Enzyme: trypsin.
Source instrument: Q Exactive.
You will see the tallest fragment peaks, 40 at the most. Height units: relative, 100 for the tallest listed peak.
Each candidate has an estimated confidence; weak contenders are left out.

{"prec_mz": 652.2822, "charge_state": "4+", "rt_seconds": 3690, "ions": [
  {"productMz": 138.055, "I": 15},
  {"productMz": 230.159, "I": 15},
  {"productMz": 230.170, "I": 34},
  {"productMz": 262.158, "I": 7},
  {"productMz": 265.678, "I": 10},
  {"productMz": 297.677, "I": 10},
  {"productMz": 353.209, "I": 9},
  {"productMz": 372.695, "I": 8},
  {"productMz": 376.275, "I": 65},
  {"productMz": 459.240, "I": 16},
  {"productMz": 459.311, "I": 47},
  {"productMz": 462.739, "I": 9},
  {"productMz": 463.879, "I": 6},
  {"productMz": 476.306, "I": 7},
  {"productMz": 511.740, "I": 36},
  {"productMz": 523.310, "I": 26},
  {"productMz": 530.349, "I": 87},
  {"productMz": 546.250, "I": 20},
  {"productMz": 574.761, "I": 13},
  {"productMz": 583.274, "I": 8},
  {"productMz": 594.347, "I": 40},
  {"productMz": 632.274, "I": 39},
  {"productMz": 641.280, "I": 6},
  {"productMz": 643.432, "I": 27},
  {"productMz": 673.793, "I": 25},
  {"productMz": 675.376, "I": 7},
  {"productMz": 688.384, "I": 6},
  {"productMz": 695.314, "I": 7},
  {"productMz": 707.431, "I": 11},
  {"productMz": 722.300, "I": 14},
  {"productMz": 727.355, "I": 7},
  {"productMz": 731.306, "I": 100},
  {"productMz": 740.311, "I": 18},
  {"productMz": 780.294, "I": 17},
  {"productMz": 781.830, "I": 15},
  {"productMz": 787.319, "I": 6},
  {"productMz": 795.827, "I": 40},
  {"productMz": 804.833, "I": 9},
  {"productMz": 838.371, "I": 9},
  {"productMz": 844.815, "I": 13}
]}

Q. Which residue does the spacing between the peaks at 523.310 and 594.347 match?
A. That is a gap of 71.037, so it matches alanine (A) (residue mass 71.037).

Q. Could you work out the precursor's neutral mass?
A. 2605.100 Da [(m/z − 1.00728) × 4].

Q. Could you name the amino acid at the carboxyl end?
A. Lysine [K].

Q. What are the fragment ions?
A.
530.349: y3-CH4SO
376.275: y1
459.311: y2-CH4SO
594.347: y3
632.274: b9-H3PO4^2
511.740: b6^2
230.170: tag ion
643.432: y4-CH4SO
523.310: y2
546.250: b7-H3PO4^2
780.294: b11-H3PO4^2
459.240: b2
230.159: y2-CH4SO^2
574.761: b8-H3PO4^2
844.815: b12-H3PO4^2
707.431: y4
265.678: y3-CH4SO^2
297.677: y3^2
372.695: b4^2
727.355: b4-NH3
262.158: y2^2

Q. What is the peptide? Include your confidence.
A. (+229.16)-NDREYDS(+79.97)GDT(+79.97)DEIIAM(+15.99)K(+229.16) - secure, 99%

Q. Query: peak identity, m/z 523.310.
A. The ion at m/z 523.310 is y2, corresponding to the last 2 residues (MK), charge 1+.

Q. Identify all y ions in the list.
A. y1, y2, y3 and y4.

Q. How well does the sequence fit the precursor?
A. The theoretical value, m/z 652.2838, yields a relative error of -2.5 ppm.

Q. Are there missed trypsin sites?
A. 1, C-terminal to R3.